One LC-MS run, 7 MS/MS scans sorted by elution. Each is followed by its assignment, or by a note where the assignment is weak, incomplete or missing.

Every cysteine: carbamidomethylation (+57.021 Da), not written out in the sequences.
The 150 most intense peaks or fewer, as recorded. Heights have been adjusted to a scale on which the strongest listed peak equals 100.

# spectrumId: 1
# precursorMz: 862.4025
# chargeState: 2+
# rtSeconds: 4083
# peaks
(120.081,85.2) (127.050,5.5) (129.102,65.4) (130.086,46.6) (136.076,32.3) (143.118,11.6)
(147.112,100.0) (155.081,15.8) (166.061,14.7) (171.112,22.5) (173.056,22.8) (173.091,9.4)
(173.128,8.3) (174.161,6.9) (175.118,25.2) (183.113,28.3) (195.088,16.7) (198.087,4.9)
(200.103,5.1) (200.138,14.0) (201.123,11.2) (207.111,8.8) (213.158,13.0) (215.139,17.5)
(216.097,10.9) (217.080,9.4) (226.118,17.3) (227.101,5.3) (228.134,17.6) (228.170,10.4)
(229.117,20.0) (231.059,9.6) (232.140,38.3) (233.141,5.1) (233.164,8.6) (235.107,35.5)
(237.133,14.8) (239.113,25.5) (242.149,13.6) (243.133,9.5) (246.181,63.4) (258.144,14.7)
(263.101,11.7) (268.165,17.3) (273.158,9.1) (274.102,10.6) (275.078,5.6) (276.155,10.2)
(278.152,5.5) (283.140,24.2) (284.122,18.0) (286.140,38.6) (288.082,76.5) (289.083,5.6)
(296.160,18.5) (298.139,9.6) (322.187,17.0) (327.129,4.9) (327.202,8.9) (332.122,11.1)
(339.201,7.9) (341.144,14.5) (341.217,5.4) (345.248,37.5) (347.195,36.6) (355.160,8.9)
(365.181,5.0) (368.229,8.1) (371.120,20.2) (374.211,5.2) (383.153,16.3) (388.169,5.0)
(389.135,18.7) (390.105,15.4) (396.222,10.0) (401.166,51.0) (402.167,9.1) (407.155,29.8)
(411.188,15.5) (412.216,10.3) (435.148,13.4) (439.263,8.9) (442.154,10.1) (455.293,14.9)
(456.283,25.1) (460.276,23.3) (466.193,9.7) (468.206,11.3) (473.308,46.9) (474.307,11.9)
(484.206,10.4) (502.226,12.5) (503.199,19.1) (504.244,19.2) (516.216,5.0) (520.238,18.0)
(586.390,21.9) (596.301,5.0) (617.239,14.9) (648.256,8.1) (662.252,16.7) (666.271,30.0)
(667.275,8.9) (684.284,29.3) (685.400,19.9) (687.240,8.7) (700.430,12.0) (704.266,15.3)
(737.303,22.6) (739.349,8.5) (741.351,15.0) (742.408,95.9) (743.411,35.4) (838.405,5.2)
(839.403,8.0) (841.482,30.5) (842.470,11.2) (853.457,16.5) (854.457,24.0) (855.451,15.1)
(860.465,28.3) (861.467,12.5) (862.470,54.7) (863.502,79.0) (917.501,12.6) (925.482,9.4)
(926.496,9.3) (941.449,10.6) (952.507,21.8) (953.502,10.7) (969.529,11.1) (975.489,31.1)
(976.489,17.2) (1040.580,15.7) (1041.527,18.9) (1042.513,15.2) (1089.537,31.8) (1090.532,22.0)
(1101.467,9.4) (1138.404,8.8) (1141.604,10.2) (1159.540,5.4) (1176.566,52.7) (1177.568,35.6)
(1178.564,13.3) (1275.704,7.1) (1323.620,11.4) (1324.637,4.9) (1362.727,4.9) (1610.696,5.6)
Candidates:
- IGDN[+0.9840]FSNDCNIQVVK, near certain, 99%
Fragment matches:
- y1, 147.11
- Imm-F, 120.08
- int. GDN[+0.9840], 288.08
- y1-H2O, 129.10
- y2, 246.18
- y10, 1176.57
- b4, 401.17
- y4, 473.31
- y1-NH3, 130.09
- b3, 286.14
- y3, 345.25
- y10 isotope, 1177.57
- y9, 1089.54
- y8, 975.49
- y7, 860.47
- y4-NH3, 456.28
- b2, 171.11
- y9 isotope, 1090.53
- y5, 586.39
- y8 isotope, 976.49
- b4-H2O, 383.15
- int. NDC, 390.11
- y4-H2O, 455.29
- a3, 258.14
- int. GDN[+0.9840]F, 435.15
- y10 2nd isotope, 1178.56
- y7 isotope, 861.47
- y6, 700.43
- y4 isotope, 474.31
- a2, 143.12
- y11, 1323.62
- y2-H2O, 228.17
- b4 isotope, 402.17
- int. QVV, 327.20
- b10, 1138.40
- y14, 1610.70
- int. GDN[+0.9840] isotope, 289.08
- y10-NH3, 1159.54
- int. IQV, 341.22

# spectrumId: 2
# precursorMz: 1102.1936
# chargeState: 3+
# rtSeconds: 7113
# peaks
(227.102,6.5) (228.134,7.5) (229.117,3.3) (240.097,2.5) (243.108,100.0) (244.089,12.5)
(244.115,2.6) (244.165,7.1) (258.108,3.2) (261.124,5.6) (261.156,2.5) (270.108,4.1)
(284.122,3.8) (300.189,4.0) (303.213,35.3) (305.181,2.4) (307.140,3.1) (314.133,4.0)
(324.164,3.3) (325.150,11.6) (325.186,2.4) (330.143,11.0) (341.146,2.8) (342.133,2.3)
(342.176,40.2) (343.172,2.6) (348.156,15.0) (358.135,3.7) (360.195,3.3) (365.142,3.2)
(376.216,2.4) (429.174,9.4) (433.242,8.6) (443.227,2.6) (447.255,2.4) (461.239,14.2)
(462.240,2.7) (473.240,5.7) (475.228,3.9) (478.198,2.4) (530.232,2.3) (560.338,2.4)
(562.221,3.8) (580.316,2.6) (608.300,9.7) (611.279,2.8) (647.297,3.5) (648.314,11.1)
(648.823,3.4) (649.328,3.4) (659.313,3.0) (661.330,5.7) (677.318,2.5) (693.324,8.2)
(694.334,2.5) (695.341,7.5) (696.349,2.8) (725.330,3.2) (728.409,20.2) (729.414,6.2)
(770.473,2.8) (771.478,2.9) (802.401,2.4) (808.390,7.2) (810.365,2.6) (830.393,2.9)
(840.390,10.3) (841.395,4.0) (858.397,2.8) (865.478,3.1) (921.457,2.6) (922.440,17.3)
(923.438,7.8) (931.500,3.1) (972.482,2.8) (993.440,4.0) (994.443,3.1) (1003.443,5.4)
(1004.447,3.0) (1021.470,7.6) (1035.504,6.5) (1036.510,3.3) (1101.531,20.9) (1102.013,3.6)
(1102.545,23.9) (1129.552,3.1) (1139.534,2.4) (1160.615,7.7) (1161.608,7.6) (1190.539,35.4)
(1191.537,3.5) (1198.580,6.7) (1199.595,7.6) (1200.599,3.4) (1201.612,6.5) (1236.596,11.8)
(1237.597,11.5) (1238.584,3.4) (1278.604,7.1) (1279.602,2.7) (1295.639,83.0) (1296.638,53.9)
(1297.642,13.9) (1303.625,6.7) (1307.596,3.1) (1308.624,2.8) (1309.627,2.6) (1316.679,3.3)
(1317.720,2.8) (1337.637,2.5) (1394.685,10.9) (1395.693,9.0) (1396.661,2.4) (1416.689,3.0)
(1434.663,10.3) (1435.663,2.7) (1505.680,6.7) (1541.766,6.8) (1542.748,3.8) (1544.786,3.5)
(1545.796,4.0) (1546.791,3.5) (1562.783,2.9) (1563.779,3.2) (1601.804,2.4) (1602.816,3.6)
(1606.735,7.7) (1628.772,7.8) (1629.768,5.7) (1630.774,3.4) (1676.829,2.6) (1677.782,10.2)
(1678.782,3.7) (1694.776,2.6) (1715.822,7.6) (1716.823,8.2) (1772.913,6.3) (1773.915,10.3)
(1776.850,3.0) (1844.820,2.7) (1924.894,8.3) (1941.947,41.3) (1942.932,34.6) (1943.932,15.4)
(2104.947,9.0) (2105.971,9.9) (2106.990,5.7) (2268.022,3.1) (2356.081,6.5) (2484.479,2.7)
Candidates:
- NQVPSYLFSYYPESSFVPYINFNEDKR via the M+1 peak, near certain, 99%
Fragment matches:
- b2, 243.11
- y10, 1295.64
- y10 isotope, 1296.64
- y16, 1941.95
- b3, 342.18
- y2, 303.21
- y7, 922.44
- int. PSY, 348.16
- int. PSYL, 461.24
- y10 2nd isotope, 1297.64
- b3-NH3, 325.15
- y10 2+, 648.31
- int. PSY-H2O, 330.14
- y11, 1394.69
- y11 isotope, 1395.69
- y16-NH3, 1924.89
- y14 isotope, 1716.82
- y7 isotope, 923.44
- y13, 1628.77
- y14, 1715.82
- b10, 1199.60
- int. QV, 228.13
- int. PSYLFS, 695.34
- y6, 808.39
- y10-NH3, 1278.60
- y12, 1541.77
- y9, 1198.58
- y8, 1035.50
- int. PE, 227.10
- y13 isotope, 1629.77
- y5, 661.33
- int. YP, 261.12
- int. PES, 314.13
- int. PESSFV, 647.30
- b10 isotope, 1200.60
- y13 2nd isotope, 1630.77
- y8 isotope, 1036.51
- b3-H2O, 324.16
- y18, 2268.02
- int. PSYLFS isotope, 696.35
- y10-NH3 isotope, 1279.60
- int. PSYL isotope, 462.24
- b7, 802.40
- int. QVP, 325.19

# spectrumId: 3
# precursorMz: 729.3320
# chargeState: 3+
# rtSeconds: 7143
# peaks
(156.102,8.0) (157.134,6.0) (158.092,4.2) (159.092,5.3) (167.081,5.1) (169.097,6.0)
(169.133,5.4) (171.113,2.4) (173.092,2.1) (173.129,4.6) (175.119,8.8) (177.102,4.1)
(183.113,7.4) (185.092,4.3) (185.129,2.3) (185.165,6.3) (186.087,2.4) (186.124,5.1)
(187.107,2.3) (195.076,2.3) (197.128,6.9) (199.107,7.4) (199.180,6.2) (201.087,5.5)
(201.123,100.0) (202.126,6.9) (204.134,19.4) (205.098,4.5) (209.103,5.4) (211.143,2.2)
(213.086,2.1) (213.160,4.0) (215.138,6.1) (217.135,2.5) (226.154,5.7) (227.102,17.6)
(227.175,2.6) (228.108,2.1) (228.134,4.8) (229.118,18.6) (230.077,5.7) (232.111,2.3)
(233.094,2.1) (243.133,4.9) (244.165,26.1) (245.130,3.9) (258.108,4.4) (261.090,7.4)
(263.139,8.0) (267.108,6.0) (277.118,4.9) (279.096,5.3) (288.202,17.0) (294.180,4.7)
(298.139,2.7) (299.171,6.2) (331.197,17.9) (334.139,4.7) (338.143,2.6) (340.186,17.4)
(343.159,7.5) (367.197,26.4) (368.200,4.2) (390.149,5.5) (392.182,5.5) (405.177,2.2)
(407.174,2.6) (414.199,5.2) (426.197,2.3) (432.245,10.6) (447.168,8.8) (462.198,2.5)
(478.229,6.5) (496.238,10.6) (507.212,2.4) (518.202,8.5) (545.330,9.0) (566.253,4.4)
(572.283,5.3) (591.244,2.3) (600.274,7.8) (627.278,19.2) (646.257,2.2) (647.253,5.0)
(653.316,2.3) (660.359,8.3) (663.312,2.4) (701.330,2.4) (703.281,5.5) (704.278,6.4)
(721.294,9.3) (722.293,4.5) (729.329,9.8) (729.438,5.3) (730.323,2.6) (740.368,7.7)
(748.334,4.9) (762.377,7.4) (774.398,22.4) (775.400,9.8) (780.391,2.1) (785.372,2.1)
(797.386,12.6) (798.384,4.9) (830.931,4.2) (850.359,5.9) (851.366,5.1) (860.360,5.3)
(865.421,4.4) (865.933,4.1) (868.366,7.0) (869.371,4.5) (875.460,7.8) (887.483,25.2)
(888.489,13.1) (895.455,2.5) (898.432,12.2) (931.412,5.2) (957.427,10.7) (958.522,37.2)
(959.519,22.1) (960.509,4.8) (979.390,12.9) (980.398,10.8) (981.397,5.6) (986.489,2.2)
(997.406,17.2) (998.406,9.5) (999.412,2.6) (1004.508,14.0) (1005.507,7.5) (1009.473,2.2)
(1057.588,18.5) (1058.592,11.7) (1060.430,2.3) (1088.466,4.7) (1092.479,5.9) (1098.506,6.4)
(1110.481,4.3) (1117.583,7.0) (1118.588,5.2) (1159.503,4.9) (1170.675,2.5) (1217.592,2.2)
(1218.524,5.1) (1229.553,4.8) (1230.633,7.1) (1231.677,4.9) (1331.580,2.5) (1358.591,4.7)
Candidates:
- DIYDLAHEMAETGLMEYGK, near certain, 99%
Fragment matches:
- a2, 201.12
- y3, 367.20
- y2, 204.13
- y5, 627.28
- b2, 229.12
- y7, 797.39
- y8, 898.43
- b8, 957.43
- y4, 496.24
- precursor 3+, 729.33
- y6, 740.37
- a2 isotope, 202.13
- y4-H2O, 478.23
- y10, 1098.51
- b3, 392.18
- y2-H2O, 186.12
- b10, 1159.50
- y7 isotope, 798.38
- y13 2+, 748.33
- y11, 1229.55
- y12, 1358.59
- b9, 1088.47
- y3 isotope, 368.20
- int. AHE, 338.14
- b4, 507.21
- y2-NH3, 187.11
- y9-H2O, 1009.47

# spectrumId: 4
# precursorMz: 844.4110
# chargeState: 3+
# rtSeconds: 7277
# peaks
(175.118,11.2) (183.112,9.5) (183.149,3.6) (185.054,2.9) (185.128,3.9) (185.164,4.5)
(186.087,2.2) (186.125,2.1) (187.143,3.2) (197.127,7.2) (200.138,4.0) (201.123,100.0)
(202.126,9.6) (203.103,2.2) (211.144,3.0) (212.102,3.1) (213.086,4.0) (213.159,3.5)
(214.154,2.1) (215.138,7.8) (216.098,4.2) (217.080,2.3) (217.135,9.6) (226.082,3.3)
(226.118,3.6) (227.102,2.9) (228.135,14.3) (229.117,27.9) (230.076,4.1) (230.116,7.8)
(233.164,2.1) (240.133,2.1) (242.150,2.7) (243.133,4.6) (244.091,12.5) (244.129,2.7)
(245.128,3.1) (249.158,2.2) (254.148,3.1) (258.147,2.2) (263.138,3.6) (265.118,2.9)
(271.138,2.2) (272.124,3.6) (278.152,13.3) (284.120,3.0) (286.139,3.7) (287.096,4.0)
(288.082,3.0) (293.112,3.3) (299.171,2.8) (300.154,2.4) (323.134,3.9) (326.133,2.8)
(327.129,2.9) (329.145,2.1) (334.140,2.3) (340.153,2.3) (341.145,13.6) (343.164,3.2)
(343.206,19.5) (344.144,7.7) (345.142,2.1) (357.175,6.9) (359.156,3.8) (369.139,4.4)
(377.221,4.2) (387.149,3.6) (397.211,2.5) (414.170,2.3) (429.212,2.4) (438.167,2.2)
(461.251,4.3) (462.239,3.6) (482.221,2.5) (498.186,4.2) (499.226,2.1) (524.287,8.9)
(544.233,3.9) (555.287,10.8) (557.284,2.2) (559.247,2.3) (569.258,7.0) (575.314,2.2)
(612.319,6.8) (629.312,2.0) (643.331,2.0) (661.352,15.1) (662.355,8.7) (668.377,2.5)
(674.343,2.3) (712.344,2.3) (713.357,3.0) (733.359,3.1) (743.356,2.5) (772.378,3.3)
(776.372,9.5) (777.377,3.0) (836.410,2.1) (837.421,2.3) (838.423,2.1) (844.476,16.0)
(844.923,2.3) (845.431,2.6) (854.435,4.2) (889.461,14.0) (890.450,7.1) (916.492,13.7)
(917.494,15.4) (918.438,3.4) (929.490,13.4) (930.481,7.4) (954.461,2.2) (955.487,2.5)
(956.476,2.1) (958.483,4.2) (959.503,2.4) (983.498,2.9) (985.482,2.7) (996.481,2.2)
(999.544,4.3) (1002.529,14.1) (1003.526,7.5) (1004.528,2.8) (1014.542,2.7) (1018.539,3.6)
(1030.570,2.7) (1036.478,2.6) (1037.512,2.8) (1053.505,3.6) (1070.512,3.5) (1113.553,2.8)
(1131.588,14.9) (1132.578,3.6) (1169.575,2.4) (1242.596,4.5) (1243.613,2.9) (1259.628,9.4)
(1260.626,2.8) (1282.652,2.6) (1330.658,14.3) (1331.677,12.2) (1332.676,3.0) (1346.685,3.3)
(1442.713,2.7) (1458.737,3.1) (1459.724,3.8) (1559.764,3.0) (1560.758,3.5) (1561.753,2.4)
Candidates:
- DLDN[+0.9840]GVINETQAQEIIDHFVMK via the M+1 peak, very likely, 85%
- something unlisted, long shot, 15%
Fragment matches:
- a2, 201.12
- b2, 229.12
- y5, 661.35
- y9, 1131.59
- int. IN, 228.14
- y11, 1330.66
- y8, 1002.53
- y7, 889.46
- int. ETQ-H2O, 341.15
- y2, 278.15
- int. NE, 244.09
- a2 isotope, 202.13
- y6, 776.37
- y10, 1259.63
- y4, 524.29
- y5 isotope, 662.36
- int. EI-CO, 215.14
- b3, 344.14
- y8 isotope, 1003.53
- int. INE, 357.18
- int. EI, 243.13
- int. VI-CO, 185.16
- y10-NH3, 1242.60
- int. NE-CO, 216.10
- y16 2+, 958.48
- y3, 377.22
- b5-H2O, 498.19
- int. IN-CO, 200.14
- int. ETQ, 359.16
- int. DN[+0.9840]GV, 387.15
- int. N[+0.9840]GV, 272.12
- y13 isotope, 1560.76
- int. VI, 213.16
- int. NE-H2O, 226.08
- y12, 1458.74
- y13, 1559.76
- int. DN[+0.9840]G, 288.08
- y6 isotope, 777.38
- y9-H2O, 1113.55
- y8 2nd isotope, 1004.53
- y10 isotope, 1260.63
- b3-H2O, 326.13
- y13 2nd isotope, 1561.75
- y9-H2O 2+, 557.28
- int. AQE, 329.15
- y14-NH3 2+, 836.41
- int. DHFV, 499.23

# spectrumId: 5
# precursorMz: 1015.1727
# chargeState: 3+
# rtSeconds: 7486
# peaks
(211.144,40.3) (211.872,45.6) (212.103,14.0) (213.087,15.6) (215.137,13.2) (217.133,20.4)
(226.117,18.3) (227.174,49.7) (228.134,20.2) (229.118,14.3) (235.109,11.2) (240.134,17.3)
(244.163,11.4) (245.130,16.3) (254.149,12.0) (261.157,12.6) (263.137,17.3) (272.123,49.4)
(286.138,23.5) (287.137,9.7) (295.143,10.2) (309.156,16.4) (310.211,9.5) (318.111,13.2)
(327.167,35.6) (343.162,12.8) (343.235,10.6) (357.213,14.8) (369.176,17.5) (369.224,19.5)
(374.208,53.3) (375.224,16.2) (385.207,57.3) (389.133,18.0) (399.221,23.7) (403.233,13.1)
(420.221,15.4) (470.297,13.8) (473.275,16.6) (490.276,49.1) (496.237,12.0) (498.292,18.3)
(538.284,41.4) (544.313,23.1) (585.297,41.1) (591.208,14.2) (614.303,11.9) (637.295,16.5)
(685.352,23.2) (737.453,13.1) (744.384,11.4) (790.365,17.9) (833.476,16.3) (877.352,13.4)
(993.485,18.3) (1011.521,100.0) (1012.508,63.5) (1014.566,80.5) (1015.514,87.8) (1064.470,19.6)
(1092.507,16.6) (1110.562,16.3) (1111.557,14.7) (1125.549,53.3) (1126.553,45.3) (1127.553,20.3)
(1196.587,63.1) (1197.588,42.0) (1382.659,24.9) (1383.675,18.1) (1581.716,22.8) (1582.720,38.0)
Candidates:
- IIGDVPIYVAMDSADVWANPTQFYLDK via the M+2 peak, very likely, 90%
Fragment matches:
- y10, 1196.59
- int. IGDV, 385.21
- int. PIY, 374.21
- y9, 1125.55
- b2, 227.17
- int. GDV, 272.12
- y9 isotope, 1126.55
- y10 isotope, 1197.59
- y4, 538.28
- int. PTQ, 327.17
- y11, 1382.66
- b4, 399.22
- int. IGD, 286.14
- y5, 685.35
- int. PIYVA, 544.31
- y9 2nd isotope, 1127.55
- b5, 498.29
- y13-NH3 2+, 790.37
- int. GDVP, 369.18
- int. VPIY, 473.28
- int. PTQFY, 637.30
- int. PTQ-H2O, 309.16
- y3, 375.22
- y3-H2O, 357.21
- a5, 470.30
- int. AMD, 318.11
- int. VPI, 310.21

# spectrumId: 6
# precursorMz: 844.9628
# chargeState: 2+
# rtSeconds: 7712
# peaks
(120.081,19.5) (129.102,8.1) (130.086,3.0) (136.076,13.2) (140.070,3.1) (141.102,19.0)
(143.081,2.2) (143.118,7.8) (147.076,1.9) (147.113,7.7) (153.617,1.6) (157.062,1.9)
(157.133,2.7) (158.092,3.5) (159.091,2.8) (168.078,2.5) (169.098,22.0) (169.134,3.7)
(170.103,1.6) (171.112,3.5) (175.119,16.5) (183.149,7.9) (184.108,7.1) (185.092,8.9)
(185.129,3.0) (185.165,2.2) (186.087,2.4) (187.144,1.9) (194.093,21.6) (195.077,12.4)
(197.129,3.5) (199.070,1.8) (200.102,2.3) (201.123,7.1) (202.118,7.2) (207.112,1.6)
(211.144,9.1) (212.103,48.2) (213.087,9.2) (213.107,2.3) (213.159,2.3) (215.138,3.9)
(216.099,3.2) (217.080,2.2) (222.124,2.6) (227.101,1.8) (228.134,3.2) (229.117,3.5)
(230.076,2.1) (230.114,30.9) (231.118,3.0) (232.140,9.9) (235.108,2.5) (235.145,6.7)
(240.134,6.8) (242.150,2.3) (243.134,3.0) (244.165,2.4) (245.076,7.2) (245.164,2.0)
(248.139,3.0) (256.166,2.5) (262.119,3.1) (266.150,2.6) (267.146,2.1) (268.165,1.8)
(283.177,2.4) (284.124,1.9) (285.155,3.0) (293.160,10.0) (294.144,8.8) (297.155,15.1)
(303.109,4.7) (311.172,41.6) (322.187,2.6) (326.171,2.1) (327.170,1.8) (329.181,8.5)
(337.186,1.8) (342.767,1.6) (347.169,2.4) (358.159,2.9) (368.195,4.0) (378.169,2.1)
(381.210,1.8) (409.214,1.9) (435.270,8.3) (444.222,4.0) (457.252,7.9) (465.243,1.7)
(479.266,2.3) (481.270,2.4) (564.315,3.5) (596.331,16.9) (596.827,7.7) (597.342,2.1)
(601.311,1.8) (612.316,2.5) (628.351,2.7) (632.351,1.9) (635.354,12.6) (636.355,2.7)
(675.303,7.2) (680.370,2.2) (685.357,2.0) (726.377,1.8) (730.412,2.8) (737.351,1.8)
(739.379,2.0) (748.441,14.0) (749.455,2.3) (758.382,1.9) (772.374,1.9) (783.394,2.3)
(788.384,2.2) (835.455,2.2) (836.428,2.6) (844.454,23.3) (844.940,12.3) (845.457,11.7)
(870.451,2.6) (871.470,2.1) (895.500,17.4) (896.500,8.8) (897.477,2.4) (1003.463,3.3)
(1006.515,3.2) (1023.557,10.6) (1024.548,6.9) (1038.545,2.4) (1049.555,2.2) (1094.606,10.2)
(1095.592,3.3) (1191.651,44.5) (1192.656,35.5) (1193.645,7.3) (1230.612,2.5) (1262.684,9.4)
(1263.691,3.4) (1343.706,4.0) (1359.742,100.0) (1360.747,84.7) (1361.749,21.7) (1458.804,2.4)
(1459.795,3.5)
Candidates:
- QTVPAPAQFLAELFR via the M+1 peak, toss-up, 50%
- QTVPAPAQFIAELFR via the M+1 peak, toss-up, 50%
These differ only by I and L, which have the same mass.
Fragment matches for the first candidate:
- y12, 1359.74
- y12 isotope, 1360.75
- b2-H2O, 212.10
- y10, 1191.65
- b3-H2O, 311.17
- y10 isotope, 1192.66
- b2, 230.11
- int. PA, 169.10
- y12 2nd isotope, 1361.75
- Imm-F, 120.08
- int. PA-CO, 141.10
- y7, 895.50
- y10 2+, 596.33
- y1, 175.12
- int. PAQ, 297.16
- y6, 748.44
- y5, 635.35
- y8, 1023.56
- y9, 1094.61
- y11, 1262.68
- b2-NH3, 213.09
- y7 isotope, 896.50
- b3, 329.18
- y3, 435.27
- a2, 202.12
- int. TV, 201.12
- int. APA, 240.13
- int. PAQF, 444.22
- int. APAQ, 368.20
- int. EL-CO, 215.14
- int. VP-CO, 169.13
- y1-NH3, 158.09
- y4, 564.32
- y13 isotope, 1459.80
- int. VP, 197.13
- y11 isotope, 1263.69
- y8-NH3, 1006.52
- b2 isotope, 231.12
- int. LA, 185.13
- int. EL, 243.13
- y6-H2O, 730.41
- int. LA-CO, 157.13
- y5 isotope, 636.36
- y2, 322.19
- int. PAP, 266.15
- int. PAPAQF, 612.32
- int. AQF, 347.17
- y13, 1458.80
- b5-H2O, 479.27
- b2-H2O isotope, 213.11
- int. AQ, 200.10
- precursor-H2O 2+, 835.46
- y12 2+, 680.37
- b4-NH3, 409.21
- int. VPA, 268.17
- int. PAPA, 337.19
- int. PAPAQ, 465.24
- int. PA isotope, 170.10

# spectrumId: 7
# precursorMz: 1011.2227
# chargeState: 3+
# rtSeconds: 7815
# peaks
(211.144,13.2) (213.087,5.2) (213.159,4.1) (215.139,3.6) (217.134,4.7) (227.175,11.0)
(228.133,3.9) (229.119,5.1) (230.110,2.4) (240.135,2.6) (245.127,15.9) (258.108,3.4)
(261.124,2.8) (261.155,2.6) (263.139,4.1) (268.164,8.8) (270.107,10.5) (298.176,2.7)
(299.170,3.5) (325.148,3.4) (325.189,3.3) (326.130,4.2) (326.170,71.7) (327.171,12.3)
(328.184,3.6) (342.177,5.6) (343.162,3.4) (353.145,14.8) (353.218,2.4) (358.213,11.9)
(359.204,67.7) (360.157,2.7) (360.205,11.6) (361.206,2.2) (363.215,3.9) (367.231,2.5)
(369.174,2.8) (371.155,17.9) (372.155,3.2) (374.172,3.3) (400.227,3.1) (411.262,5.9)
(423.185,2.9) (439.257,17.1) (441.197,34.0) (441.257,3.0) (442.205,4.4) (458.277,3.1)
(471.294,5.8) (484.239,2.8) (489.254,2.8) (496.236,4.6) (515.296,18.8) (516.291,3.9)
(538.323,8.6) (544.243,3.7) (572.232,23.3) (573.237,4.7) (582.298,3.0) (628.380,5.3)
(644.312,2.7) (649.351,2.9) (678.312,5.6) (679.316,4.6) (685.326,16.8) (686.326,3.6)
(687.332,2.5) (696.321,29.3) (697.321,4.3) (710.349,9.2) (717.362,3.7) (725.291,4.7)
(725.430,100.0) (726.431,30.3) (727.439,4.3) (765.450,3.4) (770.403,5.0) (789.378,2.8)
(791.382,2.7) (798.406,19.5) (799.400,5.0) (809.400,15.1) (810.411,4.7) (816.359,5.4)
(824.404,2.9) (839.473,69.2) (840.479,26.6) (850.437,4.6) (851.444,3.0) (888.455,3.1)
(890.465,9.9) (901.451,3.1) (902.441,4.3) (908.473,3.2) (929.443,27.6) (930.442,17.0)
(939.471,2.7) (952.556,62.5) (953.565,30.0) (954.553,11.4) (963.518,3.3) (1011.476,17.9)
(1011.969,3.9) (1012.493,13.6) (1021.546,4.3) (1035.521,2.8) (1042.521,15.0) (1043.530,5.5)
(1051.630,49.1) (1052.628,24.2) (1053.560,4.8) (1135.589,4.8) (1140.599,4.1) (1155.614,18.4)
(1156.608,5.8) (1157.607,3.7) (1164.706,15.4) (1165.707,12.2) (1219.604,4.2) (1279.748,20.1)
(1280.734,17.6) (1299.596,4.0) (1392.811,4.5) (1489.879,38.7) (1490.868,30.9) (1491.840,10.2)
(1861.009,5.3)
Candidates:
- ILPVEDMPFLP[+15.9949]DGTPLDIVLNPLGVPSR via the M+1 peak, very likely, 90%
Fragment matches:
- y7, 725.43
- int. PVE, 326.17
- y8, 839.47
- y3, 359.20
- y9, 952.56
- y10, 1051.63
- y14, 1489.88
- int. PVED, 441.20
- y7 isotope, 726.43
- y9 isotope, 953.57
- y8 isotope, 840.48
- y10 isotope, 1052.63
- y12, 1279.75
- b7, 798.41
- y5, 515.30
- b10, 1155.61
- int. DGTP, 371.16
- int. LPVE, 439.26
- y2-NH3, 245.13
- y11, 1164.71
- b9, 1042.52
- int. LP, 211.14
- int. PVE isotope, 327.17
- y11 isotope, 1165.71
- int. PFL, 358.21
- y3 isotope, 360.21
- b2, 227.18
- int. PLG, 268.16
- int. PLDIV, 538.32
- b10 isotope, 1156.61
- y3-NH3, 342.18
- b9 isotope, 1043.53
- y6, 628.38
- int. VE, 229.12
- y13, 1392.81
- y7 2nd isotope, 727.44
- int. IV, 213.16
- y7 2+, 363.22
- int. LN, 228.13
- b10 2nd isotope, 1157.61
- int. DIV, 328.18
- int. LNP, 325.19
- int. DGTP isotope, 372.16
- y4, 458.28
- b6-H2O, 649.35
- int. MPFL, 489.25
- int. PLGV, 367.23
- y3 2nd isotope, 361.21

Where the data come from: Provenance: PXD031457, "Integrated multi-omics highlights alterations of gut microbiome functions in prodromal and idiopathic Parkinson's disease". Fecal proteins reduced (DTT), alkylated (iodoacetamide), SP3 bead clean-up, trypsin digestion, two peptide elution fractions; nanoLC on Acclaim PepMap C18 coupled via TriVersa NanoMate to Q Exactive HF, full MS 350-1550 m/z at 120,000 resolution, label-free. Conditions of this sample: organism: human gut metagenome; material: feces. Proteolytic enzyme: trypsin. Spectra from Q Exactive HF.